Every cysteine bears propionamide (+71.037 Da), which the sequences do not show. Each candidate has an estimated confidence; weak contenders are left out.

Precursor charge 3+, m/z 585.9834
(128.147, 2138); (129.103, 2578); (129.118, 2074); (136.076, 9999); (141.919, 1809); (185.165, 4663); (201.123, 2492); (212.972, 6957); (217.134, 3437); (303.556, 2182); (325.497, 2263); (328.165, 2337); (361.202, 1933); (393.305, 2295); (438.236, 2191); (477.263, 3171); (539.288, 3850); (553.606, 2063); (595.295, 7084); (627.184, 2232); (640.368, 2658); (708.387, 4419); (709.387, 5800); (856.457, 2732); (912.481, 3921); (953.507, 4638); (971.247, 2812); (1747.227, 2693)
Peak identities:
438.236,y4
539.288,y5
709.387,y7
856.457,y8
953.507,y9
477.263,y9^2+
640.368,b6
129.103,y1-H2O
185.165,a2
201.123,int VT
136.076,Y immonium
Best hit: VLEGLQYPFAVTSFGK, probability 90%
Modifications: none
Molecular formula: C84H126N18O23
Precursor mass error: +2.3 ppm
Cleavages seen: 6 of 15
Source protein: Nidogen-1 (NID1, A6QNS6)
Species: Bos taurus

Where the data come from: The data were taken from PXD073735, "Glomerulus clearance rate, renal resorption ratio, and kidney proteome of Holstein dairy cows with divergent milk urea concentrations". Material from Bos taurus was analysed. Proteins were cut into peptides with trypsin. The instrument was Q Exactive HF.